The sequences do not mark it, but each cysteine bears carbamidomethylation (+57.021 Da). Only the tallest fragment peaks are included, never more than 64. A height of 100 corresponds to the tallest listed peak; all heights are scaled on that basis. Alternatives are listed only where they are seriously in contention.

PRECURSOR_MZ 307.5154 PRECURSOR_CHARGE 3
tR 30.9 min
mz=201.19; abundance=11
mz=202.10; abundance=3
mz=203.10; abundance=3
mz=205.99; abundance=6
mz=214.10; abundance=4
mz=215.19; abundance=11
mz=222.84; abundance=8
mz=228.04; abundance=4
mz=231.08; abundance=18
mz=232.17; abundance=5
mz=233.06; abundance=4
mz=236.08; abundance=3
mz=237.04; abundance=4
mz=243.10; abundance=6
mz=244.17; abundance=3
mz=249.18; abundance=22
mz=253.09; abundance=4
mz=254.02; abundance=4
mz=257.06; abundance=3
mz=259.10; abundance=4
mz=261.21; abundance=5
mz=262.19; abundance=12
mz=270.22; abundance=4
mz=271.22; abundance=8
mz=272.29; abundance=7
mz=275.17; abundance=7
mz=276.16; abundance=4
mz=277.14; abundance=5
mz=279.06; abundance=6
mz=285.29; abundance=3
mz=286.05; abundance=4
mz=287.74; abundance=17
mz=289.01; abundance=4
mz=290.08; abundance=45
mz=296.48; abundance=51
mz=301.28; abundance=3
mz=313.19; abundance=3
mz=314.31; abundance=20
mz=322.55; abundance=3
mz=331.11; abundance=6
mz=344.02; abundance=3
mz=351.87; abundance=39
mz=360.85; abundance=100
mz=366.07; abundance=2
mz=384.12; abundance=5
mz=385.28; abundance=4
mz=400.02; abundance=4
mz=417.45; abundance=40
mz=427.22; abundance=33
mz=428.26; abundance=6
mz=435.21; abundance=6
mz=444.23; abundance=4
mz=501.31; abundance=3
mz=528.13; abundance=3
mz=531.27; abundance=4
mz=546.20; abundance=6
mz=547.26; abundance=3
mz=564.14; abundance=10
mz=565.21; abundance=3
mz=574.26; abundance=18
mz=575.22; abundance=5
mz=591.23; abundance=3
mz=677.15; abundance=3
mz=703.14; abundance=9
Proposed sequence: SLEFLRR
Confidence: 99%
Other contenders: none
Taxon: Bacillus subtilis | Measured neutral mass: 919.524 Da | Order not fixed by the main ion series: L5-R7
Marked peaks: 201.19 [b2], 222.84 [y3++], 296.48 [y4++], 314.31 [y2-NH3], 351.87 [y5-H2O++], 360.85 [y5++], 417.45 [y6++], 444.23 [y3], 574.26 [y4-NH3], 575.22 [y4-NH3 iso1]

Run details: Source species: Bacillus subtilis subsp. subtilis NCIB 3610 = ATCC 6051 = DSM 10. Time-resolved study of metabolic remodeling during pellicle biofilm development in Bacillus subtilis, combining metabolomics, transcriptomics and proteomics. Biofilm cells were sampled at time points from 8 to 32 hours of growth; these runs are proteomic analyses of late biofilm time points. The proteins underwent trypsin digestion. Fragmentation: HCD. Fragment m/z values are accurate only to about 0.5.